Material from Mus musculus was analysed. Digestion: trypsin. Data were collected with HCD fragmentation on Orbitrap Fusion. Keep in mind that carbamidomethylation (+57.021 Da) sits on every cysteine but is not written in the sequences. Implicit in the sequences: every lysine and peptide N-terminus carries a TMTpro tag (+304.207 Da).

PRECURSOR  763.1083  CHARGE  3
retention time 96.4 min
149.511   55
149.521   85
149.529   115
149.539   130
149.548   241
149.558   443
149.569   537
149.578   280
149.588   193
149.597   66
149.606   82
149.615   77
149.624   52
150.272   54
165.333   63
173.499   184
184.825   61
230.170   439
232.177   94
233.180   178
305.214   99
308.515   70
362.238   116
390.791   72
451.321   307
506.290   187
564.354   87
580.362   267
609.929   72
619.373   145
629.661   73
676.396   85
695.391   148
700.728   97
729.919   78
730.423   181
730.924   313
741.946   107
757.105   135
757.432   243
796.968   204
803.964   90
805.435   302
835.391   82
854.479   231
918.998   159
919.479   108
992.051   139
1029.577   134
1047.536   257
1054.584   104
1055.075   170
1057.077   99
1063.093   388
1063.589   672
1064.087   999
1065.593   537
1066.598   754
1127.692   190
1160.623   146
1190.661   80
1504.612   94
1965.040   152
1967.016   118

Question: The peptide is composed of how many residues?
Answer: It contains 13 residues.

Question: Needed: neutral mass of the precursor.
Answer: 2286.303 Da = 3 × (m/z − 1.00728).

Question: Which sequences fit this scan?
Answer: {"GGSLGENQIKDEK": "almost certain, 99%"}

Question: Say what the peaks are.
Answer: {"305.214": "intact tag", "362.238": "b1", "451.321": "y1", "506.290": "b3", "564.354": "y4^2", "580.362": "y2", "619.373": "b4", "676.396": "b5", "695.391": "y3", "741.946": "y7^2", "757.105": "p-H2O^3", "757.432": "p-NH3^3", "796.968": "b10^2", "805.435": "b6", "854.479": "b11^2", "918.998": "b12^2", "919.479": "b7", "1047.536": "b8", "1127.692": "y4", "1160.623": "b9"}